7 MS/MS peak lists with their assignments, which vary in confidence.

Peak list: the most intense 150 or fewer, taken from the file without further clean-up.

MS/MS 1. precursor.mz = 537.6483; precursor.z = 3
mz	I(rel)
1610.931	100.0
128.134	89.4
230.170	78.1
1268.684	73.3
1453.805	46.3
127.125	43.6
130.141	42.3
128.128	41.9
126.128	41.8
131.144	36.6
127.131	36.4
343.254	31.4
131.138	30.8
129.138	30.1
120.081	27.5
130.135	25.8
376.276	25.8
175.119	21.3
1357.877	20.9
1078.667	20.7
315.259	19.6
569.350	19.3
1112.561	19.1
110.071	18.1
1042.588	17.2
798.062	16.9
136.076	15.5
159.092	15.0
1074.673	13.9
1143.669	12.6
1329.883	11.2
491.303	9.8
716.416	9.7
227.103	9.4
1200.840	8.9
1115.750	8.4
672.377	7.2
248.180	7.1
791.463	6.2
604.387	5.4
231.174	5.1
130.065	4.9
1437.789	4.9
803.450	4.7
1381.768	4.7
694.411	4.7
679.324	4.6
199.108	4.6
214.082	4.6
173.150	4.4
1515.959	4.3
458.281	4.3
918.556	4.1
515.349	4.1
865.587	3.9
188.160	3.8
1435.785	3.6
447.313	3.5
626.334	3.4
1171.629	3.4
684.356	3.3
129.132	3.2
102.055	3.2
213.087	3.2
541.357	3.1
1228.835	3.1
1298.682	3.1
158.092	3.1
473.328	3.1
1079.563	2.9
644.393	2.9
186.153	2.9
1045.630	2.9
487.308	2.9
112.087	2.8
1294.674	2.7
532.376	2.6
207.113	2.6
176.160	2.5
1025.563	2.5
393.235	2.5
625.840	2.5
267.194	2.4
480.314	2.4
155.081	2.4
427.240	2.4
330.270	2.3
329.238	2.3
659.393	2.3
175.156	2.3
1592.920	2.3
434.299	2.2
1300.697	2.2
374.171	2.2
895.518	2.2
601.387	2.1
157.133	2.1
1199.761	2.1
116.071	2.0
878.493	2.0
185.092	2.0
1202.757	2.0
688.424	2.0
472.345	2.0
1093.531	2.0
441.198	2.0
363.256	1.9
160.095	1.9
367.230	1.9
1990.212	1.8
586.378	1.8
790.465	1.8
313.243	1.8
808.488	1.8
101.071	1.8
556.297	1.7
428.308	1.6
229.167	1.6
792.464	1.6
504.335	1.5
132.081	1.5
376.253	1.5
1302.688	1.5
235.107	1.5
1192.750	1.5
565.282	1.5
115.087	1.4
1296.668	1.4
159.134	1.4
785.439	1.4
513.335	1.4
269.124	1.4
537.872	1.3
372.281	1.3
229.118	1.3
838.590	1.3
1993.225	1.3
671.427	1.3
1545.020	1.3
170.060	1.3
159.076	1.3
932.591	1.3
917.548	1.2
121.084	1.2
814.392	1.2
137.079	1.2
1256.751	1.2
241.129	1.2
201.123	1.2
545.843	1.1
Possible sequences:
1) [TMT6plex]-LPEFSFEK[TMT6plex]R	near certain
Chemical formula: C70[13C]8H121N15[15N]2O19
Bond coverage: 7 of 8
Labelled peaks: y1 175.12 | y2 532.38 | y4 808.49 | y5 895.52 | y6 1042.59 | y7 1171.63 | y8 1268.68 | b1 343.25 | b3 569.35 | b4 716.42 | b5 803.45 | b7 1079.56 | y1-NH3 158.09 | y2-NH3 515.35 | y3-NH3 644.39 | y4-NH3 791.46 | y5-NH3 878.49 | y6-NH3 1025.56 | y8-H2O^2+ 625.84 | y8-NH3^2+ 626.33 | b5-H2O 785.44 | a1 315.26 | a3 541.36 | a4 688.42 | precursor 1610.93 | PEF internal 374.17 | imm(E) 102.06 | imm(R-NH3) 112.09 | imm(F) 120.08 | intact tag 230.17 | tag reporter 126.13 | tag reporter 127.13 | tag reporter 127.13 | tag reporter 128.13 | tag reporter 128.13 | tag reporter 129.13 | tag reporter 129.14 | tag reporter 130.14 | tag reporter 130.14 | tag reporter 131.14 | tag reporter 131.14 | imm(F) isotope 121.08 | intact tag isotope 231.17 | y4-NH3 isotope 792.46

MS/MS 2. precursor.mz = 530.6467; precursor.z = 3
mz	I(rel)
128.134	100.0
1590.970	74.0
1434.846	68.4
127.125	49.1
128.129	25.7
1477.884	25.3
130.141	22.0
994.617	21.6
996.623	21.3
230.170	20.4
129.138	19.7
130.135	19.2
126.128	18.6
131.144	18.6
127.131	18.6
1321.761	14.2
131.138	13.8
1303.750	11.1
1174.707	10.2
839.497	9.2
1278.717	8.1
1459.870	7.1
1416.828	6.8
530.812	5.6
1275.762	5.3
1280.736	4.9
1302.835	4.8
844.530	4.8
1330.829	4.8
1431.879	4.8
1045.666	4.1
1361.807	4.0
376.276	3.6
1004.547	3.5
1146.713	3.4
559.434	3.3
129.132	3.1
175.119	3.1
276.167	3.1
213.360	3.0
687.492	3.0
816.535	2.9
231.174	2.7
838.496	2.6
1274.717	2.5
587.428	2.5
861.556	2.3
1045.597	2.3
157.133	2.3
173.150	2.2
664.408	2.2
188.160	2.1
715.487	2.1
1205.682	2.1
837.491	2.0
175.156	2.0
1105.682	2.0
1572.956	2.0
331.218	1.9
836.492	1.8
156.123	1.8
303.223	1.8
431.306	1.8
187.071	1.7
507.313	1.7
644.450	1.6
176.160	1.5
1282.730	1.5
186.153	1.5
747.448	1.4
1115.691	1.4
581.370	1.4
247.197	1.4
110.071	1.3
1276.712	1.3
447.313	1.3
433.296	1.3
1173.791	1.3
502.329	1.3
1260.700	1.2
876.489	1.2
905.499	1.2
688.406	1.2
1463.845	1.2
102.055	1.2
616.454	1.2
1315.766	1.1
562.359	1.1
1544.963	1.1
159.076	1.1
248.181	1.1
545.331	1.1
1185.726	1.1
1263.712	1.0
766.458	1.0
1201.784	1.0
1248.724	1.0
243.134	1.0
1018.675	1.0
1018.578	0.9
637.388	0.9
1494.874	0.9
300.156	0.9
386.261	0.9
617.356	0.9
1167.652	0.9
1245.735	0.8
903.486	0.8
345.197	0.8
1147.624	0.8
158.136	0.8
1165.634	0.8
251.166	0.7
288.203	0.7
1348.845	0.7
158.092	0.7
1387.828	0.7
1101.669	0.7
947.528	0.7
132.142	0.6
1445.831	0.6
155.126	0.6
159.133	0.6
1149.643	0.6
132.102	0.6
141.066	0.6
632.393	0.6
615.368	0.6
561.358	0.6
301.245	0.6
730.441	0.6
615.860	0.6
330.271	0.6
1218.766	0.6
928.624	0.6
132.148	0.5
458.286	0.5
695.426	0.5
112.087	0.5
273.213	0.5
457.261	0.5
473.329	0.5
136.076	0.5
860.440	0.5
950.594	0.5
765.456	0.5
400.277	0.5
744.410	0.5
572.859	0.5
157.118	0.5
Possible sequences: no confident match

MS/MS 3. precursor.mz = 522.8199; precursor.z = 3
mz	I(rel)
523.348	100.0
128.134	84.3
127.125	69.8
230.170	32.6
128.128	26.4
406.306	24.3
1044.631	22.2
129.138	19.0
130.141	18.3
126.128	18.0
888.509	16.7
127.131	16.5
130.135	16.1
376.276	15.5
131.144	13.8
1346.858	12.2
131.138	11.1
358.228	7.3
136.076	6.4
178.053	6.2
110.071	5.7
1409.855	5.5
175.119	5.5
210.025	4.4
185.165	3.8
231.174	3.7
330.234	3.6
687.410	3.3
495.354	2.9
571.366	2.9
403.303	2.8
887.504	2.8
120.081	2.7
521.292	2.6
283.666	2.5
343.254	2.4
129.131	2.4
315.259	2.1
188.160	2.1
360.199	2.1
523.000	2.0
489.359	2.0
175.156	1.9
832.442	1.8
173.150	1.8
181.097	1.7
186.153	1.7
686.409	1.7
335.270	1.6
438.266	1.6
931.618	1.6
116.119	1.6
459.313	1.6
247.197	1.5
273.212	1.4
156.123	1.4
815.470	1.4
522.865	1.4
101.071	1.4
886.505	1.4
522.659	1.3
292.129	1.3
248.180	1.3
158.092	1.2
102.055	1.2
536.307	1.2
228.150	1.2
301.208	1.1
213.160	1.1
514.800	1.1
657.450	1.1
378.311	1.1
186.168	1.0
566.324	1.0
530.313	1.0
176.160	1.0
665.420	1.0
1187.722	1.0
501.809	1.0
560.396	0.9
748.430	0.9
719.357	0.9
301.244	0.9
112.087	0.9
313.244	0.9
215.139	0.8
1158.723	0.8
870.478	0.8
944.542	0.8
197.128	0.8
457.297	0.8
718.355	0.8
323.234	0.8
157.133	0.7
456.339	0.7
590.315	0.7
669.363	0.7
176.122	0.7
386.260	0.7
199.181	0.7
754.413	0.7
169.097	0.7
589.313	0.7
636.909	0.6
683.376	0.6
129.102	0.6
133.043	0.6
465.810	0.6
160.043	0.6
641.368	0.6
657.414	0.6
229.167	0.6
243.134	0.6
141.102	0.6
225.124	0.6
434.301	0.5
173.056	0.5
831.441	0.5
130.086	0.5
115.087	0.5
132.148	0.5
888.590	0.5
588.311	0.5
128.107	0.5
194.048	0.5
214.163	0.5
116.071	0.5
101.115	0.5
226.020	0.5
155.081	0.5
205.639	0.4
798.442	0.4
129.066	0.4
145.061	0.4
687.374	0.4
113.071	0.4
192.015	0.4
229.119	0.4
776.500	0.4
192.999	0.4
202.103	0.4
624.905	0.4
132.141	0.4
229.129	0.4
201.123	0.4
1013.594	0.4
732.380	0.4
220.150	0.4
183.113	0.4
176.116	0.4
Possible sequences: no reliable match

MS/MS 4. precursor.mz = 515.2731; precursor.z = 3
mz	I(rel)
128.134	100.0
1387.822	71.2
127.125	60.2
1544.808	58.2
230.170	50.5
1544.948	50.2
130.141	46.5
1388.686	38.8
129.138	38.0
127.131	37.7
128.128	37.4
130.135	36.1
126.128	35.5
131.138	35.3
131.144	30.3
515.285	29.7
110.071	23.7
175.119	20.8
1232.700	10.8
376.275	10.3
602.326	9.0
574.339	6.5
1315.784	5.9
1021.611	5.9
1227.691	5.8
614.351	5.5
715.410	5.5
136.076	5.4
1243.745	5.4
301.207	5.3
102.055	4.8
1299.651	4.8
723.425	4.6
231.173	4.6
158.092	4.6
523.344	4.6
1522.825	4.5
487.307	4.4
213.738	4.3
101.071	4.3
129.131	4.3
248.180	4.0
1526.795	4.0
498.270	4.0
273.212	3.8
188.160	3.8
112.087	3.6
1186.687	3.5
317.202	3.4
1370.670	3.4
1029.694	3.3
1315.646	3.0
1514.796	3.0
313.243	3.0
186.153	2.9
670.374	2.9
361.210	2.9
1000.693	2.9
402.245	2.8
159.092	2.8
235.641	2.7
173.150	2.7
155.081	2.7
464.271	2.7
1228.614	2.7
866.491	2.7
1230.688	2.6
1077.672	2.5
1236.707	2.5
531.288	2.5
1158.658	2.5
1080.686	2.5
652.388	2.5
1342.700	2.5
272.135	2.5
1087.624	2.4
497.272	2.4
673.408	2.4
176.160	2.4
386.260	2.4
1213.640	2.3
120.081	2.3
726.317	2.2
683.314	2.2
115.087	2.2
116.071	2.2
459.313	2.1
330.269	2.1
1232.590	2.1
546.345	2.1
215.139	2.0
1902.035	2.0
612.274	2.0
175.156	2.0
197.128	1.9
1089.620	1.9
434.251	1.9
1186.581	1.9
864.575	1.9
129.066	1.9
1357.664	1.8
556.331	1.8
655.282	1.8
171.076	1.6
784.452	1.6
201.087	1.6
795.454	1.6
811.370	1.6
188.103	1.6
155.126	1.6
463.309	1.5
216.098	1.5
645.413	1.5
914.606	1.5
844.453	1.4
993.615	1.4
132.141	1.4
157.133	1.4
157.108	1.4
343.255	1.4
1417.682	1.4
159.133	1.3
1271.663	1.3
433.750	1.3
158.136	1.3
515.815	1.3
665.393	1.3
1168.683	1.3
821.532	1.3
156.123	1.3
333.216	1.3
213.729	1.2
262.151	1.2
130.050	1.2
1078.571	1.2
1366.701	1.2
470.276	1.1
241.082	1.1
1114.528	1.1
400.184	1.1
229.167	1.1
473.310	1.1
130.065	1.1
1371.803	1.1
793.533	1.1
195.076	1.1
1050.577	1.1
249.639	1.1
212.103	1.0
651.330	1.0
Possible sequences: unassigned

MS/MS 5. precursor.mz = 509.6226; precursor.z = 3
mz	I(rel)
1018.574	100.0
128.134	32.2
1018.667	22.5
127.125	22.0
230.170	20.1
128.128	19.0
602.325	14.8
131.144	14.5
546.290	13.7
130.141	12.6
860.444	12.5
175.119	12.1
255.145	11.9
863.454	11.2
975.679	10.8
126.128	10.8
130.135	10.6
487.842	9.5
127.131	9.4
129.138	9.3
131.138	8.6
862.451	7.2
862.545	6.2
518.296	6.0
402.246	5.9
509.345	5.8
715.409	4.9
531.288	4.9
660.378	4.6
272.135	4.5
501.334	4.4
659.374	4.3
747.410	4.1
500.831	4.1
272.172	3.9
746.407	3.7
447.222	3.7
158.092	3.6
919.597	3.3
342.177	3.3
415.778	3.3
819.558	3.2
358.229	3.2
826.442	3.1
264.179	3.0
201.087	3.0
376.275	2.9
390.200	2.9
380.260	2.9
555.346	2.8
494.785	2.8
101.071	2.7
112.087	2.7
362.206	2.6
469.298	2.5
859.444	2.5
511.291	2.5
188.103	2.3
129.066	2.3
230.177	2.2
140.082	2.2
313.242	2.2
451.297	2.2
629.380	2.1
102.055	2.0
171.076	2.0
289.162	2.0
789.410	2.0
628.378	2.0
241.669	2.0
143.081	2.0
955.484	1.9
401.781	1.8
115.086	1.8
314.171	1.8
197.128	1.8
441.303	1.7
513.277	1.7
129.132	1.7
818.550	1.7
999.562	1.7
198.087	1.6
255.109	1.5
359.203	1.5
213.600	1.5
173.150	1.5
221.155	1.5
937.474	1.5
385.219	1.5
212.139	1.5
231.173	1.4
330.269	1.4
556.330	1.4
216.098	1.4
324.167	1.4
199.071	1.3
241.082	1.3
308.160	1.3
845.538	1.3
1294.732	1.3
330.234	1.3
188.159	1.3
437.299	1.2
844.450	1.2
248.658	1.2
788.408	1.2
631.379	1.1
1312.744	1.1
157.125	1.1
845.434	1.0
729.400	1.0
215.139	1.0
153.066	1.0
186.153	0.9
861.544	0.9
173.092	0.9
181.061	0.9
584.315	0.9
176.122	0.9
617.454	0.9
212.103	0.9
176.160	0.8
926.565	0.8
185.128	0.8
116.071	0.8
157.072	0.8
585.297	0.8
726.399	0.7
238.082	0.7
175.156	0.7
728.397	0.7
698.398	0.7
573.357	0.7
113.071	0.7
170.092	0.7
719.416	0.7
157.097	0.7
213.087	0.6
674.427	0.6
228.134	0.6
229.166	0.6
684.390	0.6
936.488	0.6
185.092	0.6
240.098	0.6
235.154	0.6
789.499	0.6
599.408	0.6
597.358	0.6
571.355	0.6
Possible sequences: no peptide assigned

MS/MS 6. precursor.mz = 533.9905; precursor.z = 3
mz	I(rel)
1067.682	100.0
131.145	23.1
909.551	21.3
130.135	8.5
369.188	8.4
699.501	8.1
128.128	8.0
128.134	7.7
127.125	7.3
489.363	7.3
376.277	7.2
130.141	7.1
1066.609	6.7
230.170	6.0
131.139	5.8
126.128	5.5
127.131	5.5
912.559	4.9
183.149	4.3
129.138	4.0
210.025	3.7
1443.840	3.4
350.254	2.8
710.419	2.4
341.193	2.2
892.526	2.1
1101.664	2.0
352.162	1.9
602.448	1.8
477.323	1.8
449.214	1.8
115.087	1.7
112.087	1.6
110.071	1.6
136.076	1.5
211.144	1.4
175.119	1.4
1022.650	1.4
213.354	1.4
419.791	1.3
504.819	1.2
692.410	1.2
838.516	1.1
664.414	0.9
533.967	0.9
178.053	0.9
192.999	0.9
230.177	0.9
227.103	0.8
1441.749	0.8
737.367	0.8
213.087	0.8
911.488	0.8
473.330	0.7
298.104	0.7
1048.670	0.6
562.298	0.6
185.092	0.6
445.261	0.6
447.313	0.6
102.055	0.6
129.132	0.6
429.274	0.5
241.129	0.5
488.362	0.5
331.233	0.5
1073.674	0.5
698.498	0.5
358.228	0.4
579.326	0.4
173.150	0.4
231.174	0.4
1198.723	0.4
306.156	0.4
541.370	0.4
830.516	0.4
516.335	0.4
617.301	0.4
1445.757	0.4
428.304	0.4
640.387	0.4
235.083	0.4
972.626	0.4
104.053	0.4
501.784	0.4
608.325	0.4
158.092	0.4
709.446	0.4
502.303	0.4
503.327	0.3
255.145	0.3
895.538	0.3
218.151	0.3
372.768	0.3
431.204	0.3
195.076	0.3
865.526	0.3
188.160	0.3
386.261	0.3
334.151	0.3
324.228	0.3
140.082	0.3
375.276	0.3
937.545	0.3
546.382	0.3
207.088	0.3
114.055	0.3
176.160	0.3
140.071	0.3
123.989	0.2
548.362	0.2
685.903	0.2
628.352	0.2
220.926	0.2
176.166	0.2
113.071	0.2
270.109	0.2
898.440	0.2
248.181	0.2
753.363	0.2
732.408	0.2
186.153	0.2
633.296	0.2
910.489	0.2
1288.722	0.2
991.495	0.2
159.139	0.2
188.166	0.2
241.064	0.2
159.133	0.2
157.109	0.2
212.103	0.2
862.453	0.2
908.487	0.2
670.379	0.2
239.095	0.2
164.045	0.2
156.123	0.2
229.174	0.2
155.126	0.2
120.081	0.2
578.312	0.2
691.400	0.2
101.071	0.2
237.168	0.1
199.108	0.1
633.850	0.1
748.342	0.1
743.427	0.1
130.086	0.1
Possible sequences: not identified

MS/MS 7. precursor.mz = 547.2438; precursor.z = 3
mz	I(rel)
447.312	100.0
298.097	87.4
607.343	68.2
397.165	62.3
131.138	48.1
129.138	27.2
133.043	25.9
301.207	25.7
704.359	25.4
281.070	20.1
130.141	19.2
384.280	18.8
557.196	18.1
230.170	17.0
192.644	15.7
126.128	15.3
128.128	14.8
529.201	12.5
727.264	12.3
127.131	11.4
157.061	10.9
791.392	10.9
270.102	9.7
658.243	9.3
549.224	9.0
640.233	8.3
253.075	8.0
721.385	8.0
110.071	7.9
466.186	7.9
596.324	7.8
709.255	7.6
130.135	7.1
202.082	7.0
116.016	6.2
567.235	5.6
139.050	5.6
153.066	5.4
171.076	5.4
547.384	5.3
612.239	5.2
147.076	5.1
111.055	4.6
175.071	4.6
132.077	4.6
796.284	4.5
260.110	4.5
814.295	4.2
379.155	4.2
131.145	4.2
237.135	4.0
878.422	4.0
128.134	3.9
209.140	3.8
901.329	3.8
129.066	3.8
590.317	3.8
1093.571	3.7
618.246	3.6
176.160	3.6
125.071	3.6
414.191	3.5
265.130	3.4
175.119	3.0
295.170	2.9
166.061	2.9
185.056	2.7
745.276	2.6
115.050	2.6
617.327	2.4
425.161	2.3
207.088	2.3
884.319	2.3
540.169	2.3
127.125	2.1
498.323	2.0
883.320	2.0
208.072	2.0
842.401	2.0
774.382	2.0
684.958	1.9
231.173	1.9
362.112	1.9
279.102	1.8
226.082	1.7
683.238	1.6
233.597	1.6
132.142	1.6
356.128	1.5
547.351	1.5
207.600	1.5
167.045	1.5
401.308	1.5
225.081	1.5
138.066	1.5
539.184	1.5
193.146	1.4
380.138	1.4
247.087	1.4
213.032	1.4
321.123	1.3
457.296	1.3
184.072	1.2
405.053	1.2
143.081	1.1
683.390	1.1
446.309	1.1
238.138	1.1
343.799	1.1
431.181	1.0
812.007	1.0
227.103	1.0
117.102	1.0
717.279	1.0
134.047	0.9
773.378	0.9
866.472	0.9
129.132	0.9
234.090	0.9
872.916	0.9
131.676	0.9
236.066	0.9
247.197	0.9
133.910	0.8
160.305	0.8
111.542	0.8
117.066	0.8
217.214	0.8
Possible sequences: not identified

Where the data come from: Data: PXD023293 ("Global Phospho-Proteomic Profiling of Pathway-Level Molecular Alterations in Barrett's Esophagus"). The biological material was derived from Homo sapiens. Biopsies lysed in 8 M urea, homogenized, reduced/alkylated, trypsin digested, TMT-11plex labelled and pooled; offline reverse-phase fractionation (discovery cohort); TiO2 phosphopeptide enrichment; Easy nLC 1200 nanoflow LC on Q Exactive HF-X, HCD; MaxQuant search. Proteins were proteolysed with trypsin. Instrument: Q Exactive HF-X. Multiply charged fragments may be listed at their singly charged m/z, since the data were charge-deconvoluted.